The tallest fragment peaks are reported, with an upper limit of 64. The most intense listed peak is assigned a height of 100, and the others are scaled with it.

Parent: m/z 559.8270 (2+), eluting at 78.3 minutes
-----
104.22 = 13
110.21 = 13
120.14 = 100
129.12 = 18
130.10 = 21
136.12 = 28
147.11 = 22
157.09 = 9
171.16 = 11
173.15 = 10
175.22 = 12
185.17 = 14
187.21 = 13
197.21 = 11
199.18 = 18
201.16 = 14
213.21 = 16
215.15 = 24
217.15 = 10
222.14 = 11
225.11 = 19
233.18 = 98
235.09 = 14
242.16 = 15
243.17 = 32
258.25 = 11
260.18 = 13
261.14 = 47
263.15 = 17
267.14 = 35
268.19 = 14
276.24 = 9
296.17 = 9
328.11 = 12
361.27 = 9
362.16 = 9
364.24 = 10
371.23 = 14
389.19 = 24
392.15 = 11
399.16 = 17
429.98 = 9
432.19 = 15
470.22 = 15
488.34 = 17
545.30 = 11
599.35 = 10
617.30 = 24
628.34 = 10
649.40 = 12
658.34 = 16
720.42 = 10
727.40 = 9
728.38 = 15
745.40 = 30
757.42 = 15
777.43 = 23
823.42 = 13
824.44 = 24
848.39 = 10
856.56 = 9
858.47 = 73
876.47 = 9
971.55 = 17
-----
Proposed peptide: [+26.0157]-ESVGFLVTIK, 0.90 / FLLQEVLEK, 0.05
Precursor mass error: +1.0 ppm
Cleavages seen: 6 of 9
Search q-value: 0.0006
Observed mass: 1117.639 Da
Residues the ladder does not order: E1-S2, F5-V7
Fragment assignments, assuming the first: 120.14 is immonium F, 243.17 is b2, 389.19 is y7 2+, 215.15 is a2, 777.43 is y7, 147.11 is y1, 130.10 is y1-NH3, 225.11 is b2-H2O, 129.12 is y1-H2O, 399.16 is b4, 242.16 is y2-H2O, 371.23 is a4, 260.18 is y2, 720.42 is y6, 361.27 is y3, 876.47 is y8

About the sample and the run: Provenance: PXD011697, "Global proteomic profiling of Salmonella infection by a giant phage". Sample: Salmonella phage SPN3US. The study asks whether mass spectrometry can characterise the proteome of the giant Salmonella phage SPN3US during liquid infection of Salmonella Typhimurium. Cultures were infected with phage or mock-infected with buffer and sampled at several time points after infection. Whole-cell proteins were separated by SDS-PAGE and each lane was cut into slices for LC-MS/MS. Recorded for this sample: material: cells; medium: M9CA medium with glucose. Proteolytic enzyme: trypsin. Which instrument? Orbitrap Fusion Lumos. Expect fragment mass errors of up to 0.5 m/z.